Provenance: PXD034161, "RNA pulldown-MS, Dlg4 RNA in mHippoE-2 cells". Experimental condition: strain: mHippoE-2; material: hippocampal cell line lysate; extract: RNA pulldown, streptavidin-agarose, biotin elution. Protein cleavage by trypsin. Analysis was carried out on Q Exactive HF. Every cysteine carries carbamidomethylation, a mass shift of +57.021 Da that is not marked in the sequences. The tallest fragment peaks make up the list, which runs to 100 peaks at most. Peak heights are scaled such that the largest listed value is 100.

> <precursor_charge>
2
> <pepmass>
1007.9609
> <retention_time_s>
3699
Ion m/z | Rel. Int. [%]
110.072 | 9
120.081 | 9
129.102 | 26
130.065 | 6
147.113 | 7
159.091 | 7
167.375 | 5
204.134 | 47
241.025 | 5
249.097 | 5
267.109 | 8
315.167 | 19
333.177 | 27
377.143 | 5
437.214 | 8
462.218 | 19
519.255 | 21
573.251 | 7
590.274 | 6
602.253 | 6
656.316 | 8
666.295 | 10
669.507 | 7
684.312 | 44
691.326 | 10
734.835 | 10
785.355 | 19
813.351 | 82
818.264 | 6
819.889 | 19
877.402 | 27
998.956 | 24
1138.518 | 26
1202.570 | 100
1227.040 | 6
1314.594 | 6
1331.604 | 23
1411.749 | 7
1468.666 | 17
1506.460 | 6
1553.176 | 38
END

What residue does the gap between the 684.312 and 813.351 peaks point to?
A difference of 129.039 is observed; it matches glutamate (E), residue mass 129.043.

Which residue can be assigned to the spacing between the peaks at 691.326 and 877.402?
The gap equals 186.076 and corresponds to tryptophan (W), which has a residue mass of 186.079.

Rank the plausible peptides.
* FGGDGLHEPLDWTQEEGK 99%

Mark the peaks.
147.113 -> y1 +K, 204.134 -> y2 +G, 333.177 -> y3 +E, 462.218 -> y4 +E, 590.274 -> y5 +Q, 691.326 -> y6 +T, 877.402 -> y7 +W, 1202.570 -> y10 +PLD, 1331.604 -> y11 +E, 1468.666 -> y12 +H, 734.835 -> y12 2+, 819.889 -> y14 2+ +GL, 377.143 -> b4, 684.312 -> b7 +GLH, 813.351 -> b8 +E, 1138.518 -> b11 +PLD, 129.102 -> y1-H2O, 315.167 -> y3-H2O, 573.251 -> y5-NH3, 1314.594 -> y11-NH3, 666.295 -> b7-H2O, 656.316 -> a7, 785.355 -> a8, 998.956 -> precursor-H2O 2+, 249.097 -> int(HE-H2O), 267.109 -> int(HE), 437.214 -> int(GLHE), 110.072 -> imm. H, 120.081 -> imm. F, 159.091 -> imm. W

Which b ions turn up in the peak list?
b4, b7, b8 and b11.

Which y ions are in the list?
y1, y2, y3, y4, y5, y6, y7, y10, y11, y12 and y14.